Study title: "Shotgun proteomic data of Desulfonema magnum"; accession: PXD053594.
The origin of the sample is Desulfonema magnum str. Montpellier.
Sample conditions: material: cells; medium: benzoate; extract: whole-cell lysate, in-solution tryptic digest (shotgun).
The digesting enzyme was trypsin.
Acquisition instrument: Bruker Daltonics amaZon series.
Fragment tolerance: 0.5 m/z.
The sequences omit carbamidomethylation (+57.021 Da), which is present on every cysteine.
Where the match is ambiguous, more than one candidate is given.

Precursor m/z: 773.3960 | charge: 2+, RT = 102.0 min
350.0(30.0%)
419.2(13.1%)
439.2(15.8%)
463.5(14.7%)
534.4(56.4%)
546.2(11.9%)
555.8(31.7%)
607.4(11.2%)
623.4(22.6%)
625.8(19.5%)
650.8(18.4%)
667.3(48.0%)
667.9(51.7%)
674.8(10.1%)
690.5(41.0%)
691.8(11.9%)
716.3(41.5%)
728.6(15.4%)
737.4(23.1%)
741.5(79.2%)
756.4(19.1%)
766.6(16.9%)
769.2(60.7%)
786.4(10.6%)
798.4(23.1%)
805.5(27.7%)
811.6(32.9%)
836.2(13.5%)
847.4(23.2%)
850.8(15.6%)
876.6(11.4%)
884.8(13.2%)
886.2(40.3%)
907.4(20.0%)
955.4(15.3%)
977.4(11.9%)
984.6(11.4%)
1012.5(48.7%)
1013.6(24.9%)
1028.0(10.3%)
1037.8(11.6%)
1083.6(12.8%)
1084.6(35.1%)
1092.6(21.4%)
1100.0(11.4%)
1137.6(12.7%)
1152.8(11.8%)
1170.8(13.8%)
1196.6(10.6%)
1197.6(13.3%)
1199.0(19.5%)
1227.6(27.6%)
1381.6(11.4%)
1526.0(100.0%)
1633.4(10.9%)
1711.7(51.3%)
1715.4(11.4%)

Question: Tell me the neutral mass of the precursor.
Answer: Take the m/z, subtract 1.00728, multiply what remains by 2, and you get 1544.777 Da.

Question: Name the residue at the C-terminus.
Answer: Lysine, symbol K.

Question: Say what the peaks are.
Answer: 741.5 y6, 955.4 y8, 1012.5 y9, 1083.6 y10, 1196.6 y11, 667.3 y12^2, 350.0 b3, 463.5 b4, 534.4 b5, 690.5 b7, 805.5 b8, 1092.6 b10, 1381.6 b13-H2O, 1013.6 y9 M+1

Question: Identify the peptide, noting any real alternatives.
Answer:
1. VLHLAGVDWTYGSK [0.99]

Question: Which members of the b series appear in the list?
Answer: b3, b4, b5, b7, b8 and b10.

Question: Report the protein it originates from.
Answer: 4Fe-4S dicluster domain-containing protein (dnm_036640, A0A975GNC4), residues 190 to 203.

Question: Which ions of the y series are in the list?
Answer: y6, y8, y9, y10, y11 and y12.

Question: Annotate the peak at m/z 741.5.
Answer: Identity of m/z 741.5: y6 - the last 6 residues (WTYGSK), charge 1+.